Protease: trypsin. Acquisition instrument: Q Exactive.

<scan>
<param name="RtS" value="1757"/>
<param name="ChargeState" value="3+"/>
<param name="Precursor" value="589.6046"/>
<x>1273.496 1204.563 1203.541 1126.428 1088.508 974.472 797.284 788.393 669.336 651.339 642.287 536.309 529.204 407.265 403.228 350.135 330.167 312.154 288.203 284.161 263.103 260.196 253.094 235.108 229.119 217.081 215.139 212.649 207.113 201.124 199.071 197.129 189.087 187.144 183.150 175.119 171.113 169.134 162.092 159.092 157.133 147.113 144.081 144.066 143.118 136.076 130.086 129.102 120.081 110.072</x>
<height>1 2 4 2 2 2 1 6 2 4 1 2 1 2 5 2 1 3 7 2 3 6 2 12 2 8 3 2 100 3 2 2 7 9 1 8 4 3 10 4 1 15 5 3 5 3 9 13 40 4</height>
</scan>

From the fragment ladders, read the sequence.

The precursor sits at m/z 589.6046 with charge 3+, so the neutral mass is 1765.792 Da.

The y series goes from the C-terminus, and its starting value is water plus a proton (19.018):
y1 147.113: +128.095 = K
y2 260.196: +113.083 = L/I
y3 407.265: +147.069 = F
y4 536.309: +129.044 = E
y5 651.339: +115.030 = D
y6 788.393: +137.054 = H
y7 974.472: +186.079 = W
y8 1088.508: +114.036 = N
y9 1203.541: +115.033 = D
From the last y ion to the intact peptide (MH+): 563.26 = a stretch that the mass alone does not identify

b ladder from the N-terminus, baseline proton = 1.007:
b2 235.108: +234.101 = a gap that fits A + Y, or F + S, or H + P (order open)
b3 350.135: +115.027 = D

From b 350.135, y 1203.541 and the neutral mass: 214.13 = a gap that fits L/I + T (order open)

That gives (234.101 Da)D(214.13 Da)DNWHDEFLK; these steps do not settle the rest. Each L may be isoleucine.

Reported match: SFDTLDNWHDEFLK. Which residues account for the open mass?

Gap 234.101 -> SF (234.100)
Gap 214.13 -> TL (214.132)
Calculated mass 1765.795 Da; observed 1765.792 Da.

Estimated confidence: near certain, 99%
Ions assigned:
H immonium: 110.07
F immonium: 120.08
y1-H2O: 129.10
y1-NH3: 130.09
y1: 147.11
W immonium: 159.09
TL-CO internal: 187.14
DT-CO internal: 189.09
TL-H2O internal: 197.13
DT-H2O internal: 199.07
LD-CO internal: 201.12
a2: 207.11
TL internal: 215.14
DT internal: 217.08
LD internal: 229.12
b2: 235.11
HD internal: 253.09
y2: 260.20
FD internal: 263.10
DTL-H2O internal: 312.15
DTL internal: 330.17
b3: 350.14
y3: 407.27
HDEF internal: 529.20
y4: 536.31
y5: 651.34
y6: 788.39
y7: 974.47
y8: 1088.51
y9: 1203.54